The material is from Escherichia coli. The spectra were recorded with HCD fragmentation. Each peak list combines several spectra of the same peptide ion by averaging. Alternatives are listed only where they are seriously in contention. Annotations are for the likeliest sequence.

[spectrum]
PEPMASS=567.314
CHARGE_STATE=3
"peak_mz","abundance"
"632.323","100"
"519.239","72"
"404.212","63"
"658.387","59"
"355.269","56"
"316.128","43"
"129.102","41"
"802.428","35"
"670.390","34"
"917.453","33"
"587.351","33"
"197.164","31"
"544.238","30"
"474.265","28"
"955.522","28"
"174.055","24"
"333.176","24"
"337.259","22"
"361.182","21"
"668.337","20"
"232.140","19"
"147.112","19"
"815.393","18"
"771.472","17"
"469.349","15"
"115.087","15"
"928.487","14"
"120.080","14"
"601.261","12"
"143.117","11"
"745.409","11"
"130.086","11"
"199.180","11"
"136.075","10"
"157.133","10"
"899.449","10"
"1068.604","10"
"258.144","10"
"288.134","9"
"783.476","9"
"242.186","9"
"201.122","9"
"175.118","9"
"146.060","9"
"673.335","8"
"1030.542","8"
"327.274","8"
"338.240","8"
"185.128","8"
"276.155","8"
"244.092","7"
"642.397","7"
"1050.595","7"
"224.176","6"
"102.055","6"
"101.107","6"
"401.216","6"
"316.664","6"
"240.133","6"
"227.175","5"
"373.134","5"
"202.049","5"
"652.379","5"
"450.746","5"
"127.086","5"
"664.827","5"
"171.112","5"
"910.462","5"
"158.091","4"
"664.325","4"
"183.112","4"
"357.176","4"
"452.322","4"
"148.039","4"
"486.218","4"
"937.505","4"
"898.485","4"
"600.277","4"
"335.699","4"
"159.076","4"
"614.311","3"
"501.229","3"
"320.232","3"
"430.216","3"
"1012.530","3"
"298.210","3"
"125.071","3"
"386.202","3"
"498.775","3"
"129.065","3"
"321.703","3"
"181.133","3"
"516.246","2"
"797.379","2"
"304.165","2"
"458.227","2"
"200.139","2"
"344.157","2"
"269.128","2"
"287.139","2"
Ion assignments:
y1+ +K: 147.11
y2+ +E: 276.16
y3+ +G: 333.18
y4+ +A: 404.21
y5+ +D: 519.24
y6+ +L: 632.32
y6++: 316.66
y7+ +L: 745.41
y8+ +G: 802.43
y9+ +D: 917.45
y10+ +I: 1030.54
y12++ +PW[Dioxidation]: 673.34
b2+ +KL: 242.19
b3+ +L: 355.27
b4+ +P: 452.32
b5+ +W[Dioxidation]: 670.39
b5++: 335.70
b6+ +I: 783.48
b8+ +DG: 955.52
b9+ +L: 1068.60
y1-H2O+: 129.10
y1-NH3+: 130.09
y2-H2O+: 258.14
y4-H2O+: 386.20
y5-H2O+: 501.23
y6-H2O+: 614.31
y9-H2O+: 899.45
y10-H2O+: 1012.53
y12-H2O++: 664.33
y12-NH3++: 664.83
b2-H2O+: 224.18
b3-H2O+: 337.26
b3-NH3+: 338.24
b5-H2O+: 652.38
b8-H2O+: 937.51
b9-H2O+: 1050.60
a1+: 101.11
a3+: 327.27
a5+: 642.40
internal AG: 129.07
internal GL-CO: 143.12
internal GL: 171.11
internal LL-CO: 199.18
internal LL: 227.18
internal DAG: 244.09
internal PW[Dioxidation]-CO: 288.13
internal PW[Dioxidation]: 316.13
internal LDAG: 357.18
internal DAGE: 373.13
internal PW[Dioxidation]ID: 544.24
internal PW[Dioxidation]IDG: 601.26
imm(E): 102.06
Matches:
#1 KLLPW[Dioxidation]IDGLLDAGEK | 99%
Explained intensity: 64% | Bond coverage: 13 of 14 | Residues the ladder does not order: K1-L2